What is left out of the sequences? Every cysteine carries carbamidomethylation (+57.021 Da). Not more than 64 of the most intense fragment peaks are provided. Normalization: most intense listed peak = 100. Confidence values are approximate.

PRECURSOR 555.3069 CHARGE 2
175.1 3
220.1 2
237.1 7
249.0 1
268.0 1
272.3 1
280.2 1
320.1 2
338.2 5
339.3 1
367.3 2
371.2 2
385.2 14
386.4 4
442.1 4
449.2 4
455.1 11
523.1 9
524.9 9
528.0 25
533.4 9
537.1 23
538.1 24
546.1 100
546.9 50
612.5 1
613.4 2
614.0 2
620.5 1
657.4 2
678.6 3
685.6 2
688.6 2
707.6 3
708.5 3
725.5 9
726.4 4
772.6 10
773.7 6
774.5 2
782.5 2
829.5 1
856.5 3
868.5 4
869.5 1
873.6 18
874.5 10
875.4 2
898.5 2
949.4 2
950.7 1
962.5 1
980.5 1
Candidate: VHTSKGDLPR
ID confidence: 99%
PTMs: none
Formula: C47H80N16O15
Calculated mass: 1108.5989 Da
Precursor mass error: +0.3 ppm
Share of listed intensity explained: 49%
Organism: Homo sapiens
Measured neutral mass: 1108.599 Da
Peak annotations:
precursor-H2O²⁺ 546.1
y8 873.6
y3 385.2
y8 iso1 874.5
y7 772.6
b7 725.5
b2 237.1
y7 iso1 773.7
b3 338.2
b7 iso1 726.4
y3 iso1 386.4
b7-H2O 707.6
y8-NH3 856.5
y1 175.1
y6 685.6
y3-H2O 367.3
b3-H2O 320.1

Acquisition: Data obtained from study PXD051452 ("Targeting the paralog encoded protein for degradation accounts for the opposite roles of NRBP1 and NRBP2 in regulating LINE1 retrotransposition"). organism=Homo sapiens. The study asks how the paralogous pseudokinases NRBP1 and NRBP2 regulate LINE1 retrotransposition. Endogenous NRBP1/2 was immunoprecipitated from MCF-7 cells with an antibody recognising both proteins and compared with a normal rabbit IgG control, in three replicates, to define the interactome. The sample: strain: MCF-7; material: cells; extract: immunoprecipitate, in-gel trypsin digest. Proteins were cut into peptides with trypsin. Low-resolution MS/MS; allow 0.5 m/z on fragment masses.